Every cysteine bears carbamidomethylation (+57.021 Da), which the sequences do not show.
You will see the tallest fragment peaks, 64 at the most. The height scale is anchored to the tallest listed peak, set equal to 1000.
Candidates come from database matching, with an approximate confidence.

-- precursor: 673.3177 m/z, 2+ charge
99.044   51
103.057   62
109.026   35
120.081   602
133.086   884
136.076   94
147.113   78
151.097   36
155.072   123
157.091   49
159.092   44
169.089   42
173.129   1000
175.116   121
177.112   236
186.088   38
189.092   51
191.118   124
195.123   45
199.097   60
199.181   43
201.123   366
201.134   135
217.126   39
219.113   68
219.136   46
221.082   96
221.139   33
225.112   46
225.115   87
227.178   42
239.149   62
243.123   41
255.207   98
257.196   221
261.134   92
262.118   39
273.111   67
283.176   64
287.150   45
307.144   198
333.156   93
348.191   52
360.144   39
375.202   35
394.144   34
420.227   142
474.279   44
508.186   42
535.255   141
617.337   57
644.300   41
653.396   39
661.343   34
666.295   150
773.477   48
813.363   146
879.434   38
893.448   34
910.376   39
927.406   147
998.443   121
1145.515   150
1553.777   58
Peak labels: 147.11 is y1 +K | 307.14 is y2 +C | 420.23 is y3 +L | 535.26 is y4 +D | 666.30 is y5 +M | 813.36 is y6 +F | 927.41 is y7 +N | 998.44 is y8 +A | 1145.52 is y9 +F | 201.12 is b2 +TV | 348.19 is b3 +F | 910.38 is y7-NH3 | 173.13 is a2 | 186.09 is AN internal | 191.12 is FA-CO internal | 219.11 is FA internal | 262.12 is NF internal | 333.16 is FAN internal | 394.14 is FMD internal | 508.19 is NFMD internal | 120.08 is immonium F
Call: TVFANFMDLCK (confidence 99%)
Chemical formula: C60H92N14O17S2
Precursor mass error: +0.2 ppm
Explained intensity: 51%
Backbone bonds with an ion: 9 of 10
Neutral mass: 1344.621 Da
Order not fixed by the main ion series: T1-V2

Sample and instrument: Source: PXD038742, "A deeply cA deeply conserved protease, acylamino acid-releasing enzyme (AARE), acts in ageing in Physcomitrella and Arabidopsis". The study examines the role of acylamino acid-releasing enzymes (AARE), proteases acting on oxidized proteins, in plant ageing in the moss Physcomitrella and in Arabidopsis. Proteomics here covers immunoprecipitations of Citrine-tagged PpAARE isoforms from Physcomitrella protonema to identify the tagged protein and its interaction partners, including other AARE isoforms. Experimental condition: organism: Physcomitrella patens. Digestion: trypsin. Data acquired on Q Exactive.